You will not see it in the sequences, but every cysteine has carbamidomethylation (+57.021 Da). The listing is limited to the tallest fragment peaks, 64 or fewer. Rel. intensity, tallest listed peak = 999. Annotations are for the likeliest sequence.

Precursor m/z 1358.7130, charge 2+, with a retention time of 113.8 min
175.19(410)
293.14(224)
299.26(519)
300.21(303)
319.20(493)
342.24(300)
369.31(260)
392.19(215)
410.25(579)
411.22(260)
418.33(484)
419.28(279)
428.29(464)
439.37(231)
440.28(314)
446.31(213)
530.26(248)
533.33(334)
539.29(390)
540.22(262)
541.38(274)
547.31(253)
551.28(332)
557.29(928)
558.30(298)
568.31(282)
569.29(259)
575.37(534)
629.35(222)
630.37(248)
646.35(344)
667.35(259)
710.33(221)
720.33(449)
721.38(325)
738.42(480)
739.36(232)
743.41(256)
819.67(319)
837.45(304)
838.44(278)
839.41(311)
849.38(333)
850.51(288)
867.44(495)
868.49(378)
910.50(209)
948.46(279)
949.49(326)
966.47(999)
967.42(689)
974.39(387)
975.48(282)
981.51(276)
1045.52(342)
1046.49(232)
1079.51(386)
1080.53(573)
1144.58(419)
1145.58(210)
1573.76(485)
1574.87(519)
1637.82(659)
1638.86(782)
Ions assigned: {"b8": 966.47, "b5-H2O": 557.29, "y16+i": 1638.86, "b8+i": 967.42, "y16": 1637.82, "b4-H2O": 410.25, "b5": 575.37, "b7": 867.44, "b6": 738.42, "b4": 428.29, "b6-H2O": 720.33, "y11": 1144.58, "y1": 175.19, "y9": 974.39, "b9": 1079.51, "y10": 1045.52, "b7-H2O": 849.38, "b8-NH3": 949.49, "y16²⁺": 819.67, "a7": 839.41, "y9+i": 975.48, "b8-H2O": 948.46, "y5": 541.38, "y3": 369.31, "a5": 547.31, "y10+i": 1046.49, "b6+i": 739.36, "y12²⁺": 629.35, "a6": 710.33, "y11+i": 1145.58}
Matches:
1) EGLQFYEVIPVALIVAGTQM(+15.99)ATGHR | 99%
Chemical formula: C122H194N32O36S | Theoretical neutral mass: 2715.4054 Da | Matched intensity: 54% | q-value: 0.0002 | Order not shown by the fragments: E1-Q4, P10-L13, G17-M20, A21-T22, G23-H24

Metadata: Conditions of this sample: organism: Salmonella enterica serovar Typhimurium; material: cells; medium: M9CA medium with glucose. Proteins were subjected to digestion with trypsin. For these measurements the instrument was Orbitrap Fusion Lumos. Low-resolution MS/MS; allow 0.5 m/z on fragment masses.